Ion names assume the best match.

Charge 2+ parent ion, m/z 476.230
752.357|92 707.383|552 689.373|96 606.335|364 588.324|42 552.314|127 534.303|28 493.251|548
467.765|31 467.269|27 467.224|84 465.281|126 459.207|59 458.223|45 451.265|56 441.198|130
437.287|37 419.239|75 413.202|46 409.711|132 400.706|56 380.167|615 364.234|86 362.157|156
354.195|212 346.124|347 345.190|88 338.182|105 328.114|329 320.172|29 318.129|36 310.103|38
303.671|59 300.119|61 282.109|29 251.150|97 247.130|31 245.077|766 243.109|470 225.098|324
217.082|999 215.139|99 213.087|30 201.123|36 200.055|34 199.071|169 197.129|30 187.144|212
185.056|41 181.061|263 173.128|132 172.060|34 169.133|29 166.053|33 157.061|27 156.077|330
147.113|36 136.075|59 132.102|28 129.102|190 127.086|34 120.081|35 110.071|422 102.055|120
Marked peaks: y1+ +H 156.077 | y2+ +S 243.109 | y3+ +H 380.167 | y4+ +I 493.251 | y4++ 247.130 | y5+ +L 606.335 | y5++ 303.671 | y6+ +T 707.383 | y6++ 354.195 | b2+ +DE 245.077 | b3+ +T 346.124 | b4+ +L 459.207 | y2-H2O+ 225.098 | y3-H2O+ 362.157 | y5-H2O+ 588.324 | y6-H2O+ 689.373 | y6-H2O++ 345.190 | y7-H2O++ 409.711 | b3-H2O+ 328.114 | b4-H2O+ 441.198 | a2+ 217.082 | a3+ 318.129 | prec-H2O++ 467.224 | internal TL-CO 187.144 | internal TL-H2O 197.129 | internal TL 215.139 | internal IH 251.150 | internal IHS-H2O 320.172 | internal IHS 338.182 | internal LIH 364.234 | internal LIHS 451.265 | internal TLIH 465.281 | Imm-E 102.055 | Imm-H 110.071
Candidate sequences:
  DETLIHSH (0.99)
Mods: none; Calculated mass: 950.4458 Da; Cleavages seen: 6 of 7; Protein's organism: Homo sapiens; Observed mass: 950.445 Da; Residues whose order the peaks leave open: D1-E2

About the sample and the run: The sample was obtained from Homo sapiens. Conditions of this sample: strain: LP-1; material: cell line MHC class I immunopeptides; extract: sequential acetonitrile elution (mix). Enzyme field: none; sample not digested. Fragmentation was carried out by HCD, with Q Exactive as the instrument.